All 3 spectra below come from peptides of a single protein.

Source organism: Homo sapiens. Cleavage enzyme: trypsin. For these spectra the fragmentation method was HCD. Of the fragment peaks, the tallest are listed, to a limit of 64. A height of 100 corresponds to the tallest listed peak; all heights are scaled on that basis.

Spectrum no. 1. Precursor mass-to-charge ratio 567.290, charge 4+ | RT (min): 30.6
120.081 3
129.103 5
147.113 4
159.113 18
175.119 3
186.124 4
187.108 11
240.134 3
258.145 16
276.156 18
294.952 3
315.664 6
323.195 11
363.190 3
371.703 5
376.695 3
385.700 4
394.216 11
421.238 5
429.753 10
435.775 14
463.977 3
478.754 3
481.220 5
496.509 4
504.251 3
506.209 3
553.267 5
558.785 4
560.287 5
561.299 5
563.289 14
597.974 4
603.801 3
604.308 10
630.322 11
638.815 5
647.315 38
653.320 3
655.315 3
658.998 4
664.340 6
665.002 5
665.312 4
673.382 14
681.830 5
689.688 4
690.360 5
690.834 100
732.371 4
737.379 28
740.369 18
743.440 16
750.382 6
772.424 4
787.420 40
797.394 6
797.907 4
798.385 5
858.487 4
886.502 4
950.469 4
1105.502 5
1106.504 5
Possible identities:
* AQRFGLNVSSISRKSEDDEK [99%]
Interpreted peaks:
F immonium: 120.081
y1-H2O: 129.103
y1: 147.113
internal-VS-CO: 159.113
internal-VS: 187.108
y2-H2O: 258.145
y2: 276.156
b7-NH3(2+): 385.700
b7(2+): 394.216
b9-NH3(2+): 478.754
y4: 506.209
b5: 560.287
y10(2+): 603.801
y11-NH3(2+): 638.815
y11(2+): 647.315
b18(3+): 664.340
b6: 673.382
y12-H2O(2+): 681.830
y18(3+): 689.688
y12(2+): 690.834
y19(3+): 732.371
y13(2+): 740.369
b7: 787.420
y14(2+): 797.394
b8: 886.502

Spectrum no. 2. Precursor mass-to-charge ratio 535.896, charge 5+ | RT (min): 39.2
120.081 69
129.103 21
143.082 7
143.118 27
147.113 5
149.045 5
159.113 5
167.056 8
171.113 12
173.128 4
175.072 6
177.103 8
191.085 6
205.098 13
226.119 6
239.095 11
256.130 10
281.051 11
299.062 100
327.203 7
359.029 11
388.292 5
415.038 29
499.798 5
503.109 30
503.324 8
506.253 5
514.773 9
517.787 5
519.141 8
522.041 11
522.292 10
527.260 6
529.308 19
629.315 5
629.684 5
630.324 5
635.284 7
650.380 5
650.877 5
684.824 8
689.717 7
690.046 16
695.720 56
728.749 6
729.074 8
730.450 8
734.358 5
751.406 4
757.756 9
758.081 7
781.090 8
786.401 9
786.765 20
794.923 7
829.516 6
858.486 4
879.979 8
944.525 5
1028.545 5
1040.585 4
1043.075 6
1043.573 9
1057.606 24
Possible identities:
* FGISSVPTKGLSSDNKPMVNLDKLK [99%]
Interpreted peaks:
F immonium: 120.081
y1-H2O: 129.103
y1: 147.113
a2: 177.103
b2: 205.098
internal-PTK: 327.203
y3: 388.292
y4: 503.324
y9(2+): 529.308
y17(3+): 629.684
y11(2+): 650.380
y11(2+) 13C: 650.877
y19(3+): 695.720
y20(3+): 728.749
y6: 730.450
y13(2+): 751.406
y21(3+): 757.756
y14-NH3(2+): 786.401
y22(3+): 786.765
y14(2+): 794.923
y7: 829.516
y16(2+): 879.979
y9-NH3: 1040.585
y19(2+): 1043.075
y19(2+) 13C: 1043.573
y9: 1057.606

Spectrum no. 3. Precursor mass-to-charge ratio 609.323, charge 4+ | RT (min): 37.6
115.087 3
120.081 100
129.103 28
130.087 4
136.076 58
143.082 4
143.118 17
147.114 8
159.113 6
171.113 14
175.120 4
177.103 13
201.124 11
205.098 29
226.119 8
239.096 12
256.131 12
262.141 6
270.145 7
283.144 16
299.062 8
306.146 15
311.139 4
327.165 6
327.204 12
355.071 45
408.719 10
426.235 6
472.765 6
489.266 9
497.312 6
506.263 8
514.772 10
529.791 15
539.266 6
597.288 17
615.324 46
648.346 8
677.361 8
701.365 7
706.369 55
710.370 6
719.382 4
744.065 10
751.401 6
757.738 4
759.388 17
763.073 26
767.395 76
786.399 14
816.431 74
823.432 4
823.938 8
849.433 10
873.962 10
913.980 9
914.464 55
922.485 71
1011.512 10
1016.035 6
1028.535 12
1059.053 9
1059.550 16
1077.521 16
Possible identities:
* FGISSVPTKGLSSDNKPMVNLDK [99%]
Interpreted peaks:
F immonium: 120.081
y1-H2O: 129.103
y1-NH3: 130.087
internal-GI-CO: 143.118
y1: 147.114
internal-GI: 171.113
a2: 177.103
internal-IS: 201.124
b2: 205.098
y2: 262.141
internal-PTK: 327.204
y7(2+): 408.719
y8(2+): 472.765
y4: 489.266
internal-PTKGL: 497.312
y9(2+): 529.791
y17(3+): 615.324
y18(3+): 648.346
y19(3+): 677.361
y6-H2O: 701.365
y20(3+): 706.369
y6: 719.382
y21(3+): 744.065
y14(2+): 759.388
y22(3+): 763.073
y7: 816.431
y15(2+): 823.432
y16(2+): 873.962
y17-NH3(2+): 913.980
y17(2+): 922.485
y20(2+): 1059.053
y20(2+) 13C: 1059.550

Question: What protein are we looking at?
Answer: SAP domain-containing ribonucleoprotein (SARNP, P82979).

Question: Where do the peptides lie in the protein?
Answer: FGISSVPTKGLSSDNKPMVNLDK (127-149), FGISSVPTKGLSSDNKPMVNLDKLK (127-151), AQRFGLNVSSISRKSEDDEK (154-173).

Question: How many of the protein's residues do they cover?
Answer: 45 of its 210 residues (21%).